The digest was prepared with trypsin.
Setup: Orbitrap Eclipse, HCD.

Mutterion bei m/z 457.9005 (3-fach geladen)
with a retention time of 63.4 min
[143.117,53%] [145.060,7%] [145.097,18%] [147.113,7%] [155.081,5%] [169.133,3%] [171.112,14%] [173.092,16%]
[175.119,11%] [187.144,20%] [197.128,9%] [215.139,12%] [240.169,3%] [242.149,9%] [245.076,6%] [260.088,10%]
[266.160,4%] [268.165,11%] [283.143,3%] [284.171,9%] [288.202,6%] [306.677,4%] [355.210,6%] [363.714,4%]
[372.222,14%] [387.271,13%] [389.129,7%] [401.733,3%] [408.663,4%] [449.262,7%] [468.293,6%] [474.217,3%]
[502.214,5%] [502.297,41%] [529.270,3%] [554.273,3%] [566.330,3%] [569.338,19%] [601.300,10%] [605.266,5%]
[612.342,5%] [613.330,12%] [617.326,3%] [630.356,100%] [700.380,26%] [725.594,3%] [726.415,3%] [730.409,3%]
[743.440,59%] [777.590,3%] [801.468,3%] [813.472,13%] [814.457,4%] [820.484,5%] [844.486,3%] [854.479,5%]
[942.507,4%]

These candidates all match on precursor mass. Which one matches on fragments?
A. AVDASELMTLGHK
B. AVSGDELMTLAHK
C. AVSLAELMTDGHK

B: AVSGDELMTLAHK.

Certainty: 99%
Explained peaks:
147.113: y1
284.171: y2
355.210: y3
468.293: y4
569.338: y5
700.380: y6
813.472: y7
942.507: y8
529.270: y9²⁺
601.300: y11²⁺
171.112: b2
266.160: y2-H2O
143.117: a2
260.088: internal SGD
389.129: internal SGDE